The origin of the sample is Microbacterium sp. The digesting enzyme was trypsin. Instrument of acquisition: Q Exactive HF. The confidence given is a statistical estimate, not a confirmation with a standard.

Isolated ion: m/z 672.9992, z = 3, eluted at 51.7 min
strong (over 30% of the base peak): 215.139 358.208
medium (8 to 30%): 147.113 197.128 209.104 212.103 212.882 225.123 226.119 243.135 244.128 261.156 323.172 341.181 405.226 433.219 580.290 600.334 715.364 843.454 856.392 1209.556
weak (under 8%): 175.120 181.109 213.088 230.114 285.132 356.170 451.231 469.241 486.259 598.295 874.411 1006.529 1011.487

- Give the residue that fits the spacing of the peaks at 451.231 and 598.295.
  The gap comes to 147.064. The residue that fits is phenylalanine (F), residue mass 147.068.

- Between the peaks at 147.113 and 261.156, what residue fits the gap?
  With a residue mass of 114.043, asparagine (N) matches the gap of 114.043.

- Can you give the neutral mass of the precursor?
  Subtract 1.00728 from the m/z and multiply the result by 3: 2015.976 Da.

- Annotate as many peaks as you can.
  y1 (147.11); internal AH-CO (181.11); internal AH (209.10); internal PN (212.10); a2 (215.14); b2-H2O (225.12); b4++ (226.12); b2 (243.14); y4++ (244.13); y2 (261.16); internal HF (285.13); y3-NH3 (341.18); internal AHF (356.17); y3 (358.21); b4-H2O (433.22); b4 (451.23); y4-H2O (469.24); internal KDLE (486.26); b5-H2O (580.29); b5 (598.30); y5 (600.33); y6 (715.36); y7 (843.45); b7-H2O (856.39); b7 (874.41); y8 (1006.53)

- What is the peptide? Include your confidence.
  EIAHFFEHYKDLEPNK 0.99

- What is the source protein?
  Inorganic diphosphatase (NMQ05_02830, A0ACD4B822, Microbacterium maritypicum), residues 119 to 134.